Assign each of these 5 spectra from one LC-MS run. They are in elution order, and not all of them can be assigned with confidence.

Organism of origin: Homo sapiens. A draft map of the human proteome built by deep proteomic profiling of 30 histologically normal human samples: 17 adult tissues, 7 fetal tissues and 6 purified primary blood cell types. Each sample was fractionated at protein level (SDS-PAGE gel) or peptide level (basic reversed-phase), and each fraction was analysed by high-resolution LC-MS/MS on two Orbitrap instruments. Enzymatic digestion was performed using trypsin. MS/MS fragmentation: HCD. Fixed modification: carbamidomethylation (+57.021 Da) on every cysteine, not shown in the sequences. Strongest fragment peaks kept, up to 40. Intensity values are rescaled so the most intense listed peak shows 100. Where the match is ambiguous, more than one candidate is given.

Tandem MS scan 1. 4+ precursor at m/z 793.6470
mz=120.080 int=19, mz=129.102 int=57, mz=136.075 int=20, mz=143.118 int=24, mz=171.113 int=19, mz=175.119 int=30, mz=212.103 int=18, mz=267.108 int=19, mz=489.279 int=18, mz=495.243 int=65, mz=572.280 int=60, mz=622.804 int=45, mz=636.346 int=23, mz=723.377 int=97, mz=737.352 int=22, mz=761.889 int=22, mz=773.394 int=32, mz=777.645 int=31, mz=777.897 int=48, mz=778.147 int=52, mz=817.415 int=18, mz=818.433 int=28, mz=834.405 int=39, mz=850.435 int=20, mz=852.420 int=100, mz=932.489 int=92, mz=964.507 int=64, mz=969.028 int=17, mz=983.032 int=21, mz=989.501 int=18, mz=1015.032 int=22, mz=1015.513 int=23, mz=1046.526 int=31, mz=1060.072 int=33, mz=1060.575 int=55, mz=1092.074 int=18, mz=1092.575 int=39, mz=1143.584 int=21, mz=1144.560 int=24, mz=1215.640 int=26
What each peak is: 852.42 [y7]; 723.38 [y6]; 495.24 [y8++]; 572.28 [y10++]; 622.80 [y11++]; 834.41 [y7-H2O]; 175.12 [y1]; 636.35 [y5]; 737.35 [b12++]; 850.44 [b14++]; 267.11 [int(HE)]; 120.08 [F immonium]; 489.28 [y4]
Shortlist:
1) (+43.01)-N(+0.98)FDRENVRIPGMLIIDTPGHESFSNLR | 70%
2) (+43.01)-NFDREN(+0.98)VRIPGMLIIDTPGHESFSNLR | 20%
The doubt is over which residue is modified.

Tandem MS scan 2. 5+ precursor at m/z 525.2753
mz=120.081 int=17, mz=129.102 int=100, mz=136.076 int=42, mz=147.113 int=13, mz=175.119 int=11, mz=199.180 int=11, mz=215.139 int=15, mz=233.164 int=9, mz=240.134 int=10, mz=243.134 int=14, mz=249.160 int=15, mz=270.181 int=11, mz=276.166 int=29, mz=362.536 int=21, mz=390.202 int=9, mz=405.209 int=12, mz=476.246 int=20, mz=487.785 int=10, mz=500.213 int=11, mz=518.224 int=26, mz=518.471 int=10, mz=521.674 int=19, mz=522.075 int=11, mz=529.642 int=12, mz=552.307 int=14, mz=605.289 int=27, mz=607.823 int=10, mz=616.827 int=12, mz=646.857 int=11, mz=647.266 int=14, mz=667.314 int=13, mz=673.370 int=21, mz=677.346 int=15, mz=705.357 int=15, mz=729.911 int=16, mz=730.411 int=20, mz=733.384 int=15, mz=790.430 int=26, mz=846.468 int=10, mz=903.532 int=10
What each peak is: 136.08 [Y immonium]; 276.17 [y2]; 605.29 [y5]; 518.22 [b4-H2O]; 673.37 [y11++]; 476.25 [y4]; 730.41 [y12++ iso1]; 521.67 [prec-H2O^5]; 729.91 [y12++]; 733.38 [y6]; 215.14 [int(EI-CO)]; 243.13 [int(EI)]; 647.27 [b5-H2O]; 552.31 [y9++]; 616.83 [y10++]; 405.21 [y3]; 529.64 [y13+++]; 175.12 [y1]; 607.82 [y10-H2O++]; 846.47 [y7]; 487.79 [y8++]
Shortlist:
1) EDKYEEEIKLLEEKLKEAETR | 99%

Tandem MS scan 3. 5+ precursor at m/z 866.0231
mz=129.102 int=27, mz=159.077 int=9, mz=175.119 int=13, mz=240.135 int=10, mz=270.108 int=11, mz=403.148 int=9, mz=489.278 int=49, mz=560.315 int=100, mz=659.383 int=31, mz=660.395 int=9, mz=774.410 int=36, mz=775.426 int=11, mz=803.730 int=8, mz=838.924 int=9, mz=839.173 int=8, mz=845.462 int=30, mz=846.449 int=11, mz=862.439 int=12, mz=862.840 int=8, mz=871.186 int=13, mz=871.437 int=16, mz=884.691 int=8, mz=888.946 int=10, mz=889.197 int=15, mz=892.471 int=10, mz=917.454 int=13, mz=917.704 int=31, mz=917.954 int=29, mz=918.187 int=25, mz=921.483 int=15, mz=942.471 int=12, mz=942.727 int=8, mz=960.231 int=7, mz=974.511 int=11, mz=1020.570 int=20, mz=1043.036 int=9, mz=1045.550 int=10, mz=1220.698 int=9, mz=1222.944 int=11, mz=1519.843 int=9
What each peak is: 560.32 [y5]; 489.28 [y4]; 774.41 [y7]; 659.38 [y6]; 175.12 [y1]; 270.11 [b3-H2O]; 403.15 [b4]; 159.08 [b2]
Shortlist:
1) GTEDEVEKYSESVKEAQEKLEQAEKKATDAEADVASLNR selected as M+1 | 55%

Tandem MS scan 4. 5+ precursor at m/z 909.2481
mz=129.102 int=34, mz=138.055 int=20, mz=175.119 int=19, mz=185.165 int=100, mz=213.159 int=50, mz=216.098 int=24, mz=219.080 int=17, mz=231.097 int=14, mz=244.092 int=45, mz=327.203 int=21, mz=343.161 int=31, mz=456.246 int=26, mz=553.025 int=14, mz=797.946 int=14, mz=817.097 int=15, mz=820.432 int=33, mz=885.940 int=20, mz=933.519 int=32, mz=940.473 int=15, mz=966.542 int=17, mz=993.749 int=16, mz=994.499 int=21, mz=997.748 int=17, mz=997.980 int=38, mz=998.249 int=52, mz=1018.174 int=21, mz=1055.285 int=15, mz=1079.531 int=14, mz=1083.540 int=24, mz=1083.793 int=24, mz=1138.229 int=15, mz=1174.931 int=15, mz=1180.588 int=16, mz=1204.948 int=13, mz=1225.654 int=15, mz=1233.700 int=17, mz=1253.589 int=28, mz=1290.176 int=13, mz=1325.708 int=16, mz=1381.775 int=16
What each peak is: 185.17 [a2]; 213.16 [b2]; 820.43 [y7]; 933.52 [y8]; 343.16 [int(VNE)]; 456.25 [b4]; 327.20 [b3]; 175.12 [y1]; 1180.59 [y31+++]; 797.95 [y14++]
Shortlist:
1) LVNEVTEFAKTCVADESAENCDKSLHTLFGDKLCTVATLR | 60%

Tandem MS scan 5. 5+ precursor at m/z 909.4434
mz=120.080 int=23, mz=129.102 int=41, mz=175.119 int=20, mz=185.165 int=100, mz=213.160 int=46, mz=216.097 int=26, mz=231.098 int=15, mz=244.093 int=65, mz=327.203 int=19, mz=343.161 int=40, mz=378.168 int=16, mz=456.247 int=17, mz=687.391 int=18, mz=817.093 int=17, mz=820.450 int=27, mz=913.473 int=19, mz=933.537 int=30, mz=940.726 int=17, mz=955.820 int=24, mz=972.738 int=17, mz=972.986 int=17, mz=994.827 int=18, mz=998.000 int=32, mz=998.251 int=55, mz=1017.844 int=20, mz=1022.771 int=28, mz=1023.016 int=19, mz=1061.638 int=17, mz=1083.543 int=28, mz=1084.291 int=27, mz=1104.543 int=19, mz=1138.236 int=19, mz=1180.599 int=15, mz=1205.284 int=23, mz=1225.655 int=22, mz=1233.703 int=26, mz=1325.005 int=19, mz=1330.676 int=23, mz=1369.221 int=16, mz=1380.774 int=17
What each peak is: 185.17 [a2]; 213.16 [b2]; 343.16 [int(VNE)]; 820.45 [y7]; 120.08 [F immonium]; 175.12 [y1]; 327.20 [b3]; 687.39 [y18+++]; 456.25 [b4]; 817.09 [y21+++]; 378.17 [int(TEF)]
Shortlist:
1) LVNEVTEFAKTCVADESAENCDKSLHTLFGDKLCTVATLR selected as M+1 | 35%
2) LVNEVTEFAKTCVADESAEN(+0.98)CDKSLHTLFGDKLCTVATLR | 20%